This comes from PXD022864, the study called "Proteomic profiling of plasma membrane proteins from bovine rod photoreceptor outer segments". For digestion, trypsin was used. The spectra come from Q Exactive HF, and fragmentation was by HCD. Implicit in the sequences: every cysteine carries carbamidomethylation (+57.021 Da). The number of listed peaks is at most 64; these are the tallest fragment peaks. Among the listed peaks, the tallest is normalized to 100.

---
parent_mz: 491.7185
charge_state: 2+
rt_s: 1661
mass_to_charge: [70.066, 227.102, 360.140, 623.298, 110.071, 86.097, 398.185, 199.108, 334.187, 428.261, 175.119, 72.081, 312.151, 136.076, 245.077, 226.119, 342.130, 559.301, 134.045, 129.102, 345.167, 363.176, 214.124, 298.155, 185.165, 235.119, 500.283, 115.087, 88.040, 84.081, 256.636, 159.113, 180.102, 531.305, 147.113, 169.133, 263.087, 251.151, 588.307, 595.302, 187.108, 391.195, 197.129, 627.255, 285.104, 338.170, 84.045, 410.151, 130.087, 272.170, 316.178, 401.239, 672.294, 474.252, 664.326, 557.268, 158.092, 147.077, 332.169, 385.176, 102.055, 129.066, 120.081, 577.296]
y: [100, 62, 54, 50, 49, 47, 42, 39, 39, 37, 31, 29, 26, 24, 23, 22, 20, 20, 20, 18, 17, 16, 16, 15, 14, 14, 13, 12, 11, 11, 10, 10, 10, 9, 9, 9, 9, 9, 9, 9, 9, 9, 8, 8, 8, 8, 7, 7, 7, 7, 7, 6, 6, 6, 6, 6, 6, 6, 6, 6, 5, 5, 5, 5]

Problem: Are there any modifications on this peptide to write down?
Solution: Yes, oxidation on M2.

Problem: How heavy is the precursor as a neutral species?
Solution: 981.422 Da [(m/z − 1.00728) × 2].

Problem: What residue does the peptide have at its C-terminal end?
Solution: D = aspartate.

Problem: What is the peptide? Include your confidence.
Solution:
* LM[+15.9949]HPQPED (prob. 85%)
* LMH[+15.9949]PQPED (prob. 10%)
The peaks do not settle the modification site.

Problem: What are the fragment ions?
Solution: Imm-P (70.066), Imm-E-H2O (84.045), Imm-L/I (86.097), Imm-D (88.040), Imm-E (102.055), Imm-H (110.071), y_1 (134.045), b_2-CH4SO (197.129), y_2-H2O (245.077), y_2 (263.087), b_5^2+ (312.151), b_3-CH4SO (334.187), y_3-H2O (342.130), y_3 (360.140), int HPQ (363.176), b_3 (398.185), b_5-CH4SO (559.301), a_5 (595.302), b_5 (623.298)